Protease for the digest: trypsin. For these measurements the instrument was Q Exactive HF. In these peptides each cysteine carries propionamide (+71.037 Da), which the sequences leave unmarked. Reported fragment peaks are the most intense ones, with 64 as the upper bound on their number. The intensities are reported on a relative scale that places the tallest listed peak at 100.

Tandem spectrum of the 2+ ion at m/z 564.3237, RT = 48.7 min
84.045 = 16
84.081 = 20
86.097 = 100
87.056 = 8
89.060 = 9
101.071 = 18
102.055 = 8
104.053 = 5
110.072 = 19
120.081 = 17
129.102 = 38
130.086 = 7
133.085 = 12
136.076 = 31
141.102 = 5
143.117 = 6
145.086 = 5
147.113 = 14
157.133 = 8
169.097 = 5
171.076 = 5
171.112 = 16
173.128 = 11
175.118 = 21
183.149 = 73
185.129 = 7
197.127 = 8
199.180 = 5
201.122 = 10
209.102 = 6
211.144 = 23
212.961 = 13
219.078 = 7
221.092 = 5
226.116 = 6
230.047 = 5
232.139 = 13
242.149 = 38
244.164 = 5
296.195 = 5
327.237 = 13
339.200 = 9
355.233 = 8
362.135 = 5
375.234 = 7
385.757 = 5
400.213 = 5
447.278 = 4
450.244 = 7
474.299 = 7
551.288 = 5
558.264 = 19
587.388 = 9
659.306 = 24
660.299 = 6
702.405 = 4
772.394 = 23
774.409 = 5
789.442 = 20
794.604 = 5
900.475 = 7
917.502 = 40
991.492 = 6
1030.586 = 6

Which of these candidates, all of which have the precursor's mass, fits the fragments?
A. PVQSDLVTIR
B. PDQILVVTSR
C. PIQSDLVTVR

The answer is C.

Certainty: very strong, 99%
What each peak is: {"175.118": "y1+", "375.234": "y3+", "474.299": "y4+", "587.388": "y5+", "702.405": "y6+", "789.442": "y7+", "917.502": "y8+", "1030.586": "y9+", "211.144": "b2+", "339.200": "b3+", "900.475": "y8-NH3+", "450.244": "y8-H2O++", "183.149": "a2+", "84.045": "Q-NH3 immonium", "86.097": "L/I immonium", "101.071": "Q immonium"}